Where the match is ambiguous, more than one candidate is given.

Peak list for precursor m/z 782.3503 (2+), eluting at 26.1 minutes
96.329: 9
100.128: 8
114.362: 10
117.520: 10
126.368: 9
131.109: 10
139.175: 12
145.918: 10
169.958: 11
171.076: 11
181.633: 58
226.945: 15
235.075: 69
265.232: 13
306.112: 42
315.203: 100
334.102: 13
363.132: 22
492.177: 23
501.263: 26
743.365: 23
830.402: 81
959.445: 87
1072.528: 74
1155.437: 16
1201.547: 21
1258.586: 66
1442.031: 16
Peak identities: 315.203: y3+ +PAK, 501.263: y5+ +GE, 743.365: y8+ +GNA, 830.402: y9+ +S, 959.445: y10+ +E, 1072.528: y11+ +L, 1258.586: y13+ +GE, 235.075: b2+ +M(+15.99)S, 306.112: b3+ +A, 363.132: b4+ +G, 492.177: b5+ +E, 171.076: b2-CH4SO+
First choice: M(+15.99)SAGELESGNAGEPAK
ID confidence: 99%
Not ruled out: none found
Modifications: oxidation on M1; Chemical formula: C62H102N18O27S; Theoretical neutral mass: 1562.6883 Da; Matched intensity: 72%; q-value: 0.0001; Stretches of unproven order: M1-S2, G9-A11, G12-E13, P14-K16

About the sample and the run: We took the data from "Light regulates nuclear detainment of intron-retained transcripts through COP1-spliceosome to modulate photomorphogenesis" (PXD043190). Sample organism: Arabidopsis thaliana. Sample conditions: genotype: DCS1 overexpression (YFP tag); treatment: immunoprecipitation bait DCS1 (YFP tag). enzyme=trypsin. Setup: Orbitrap Fusion, HCD.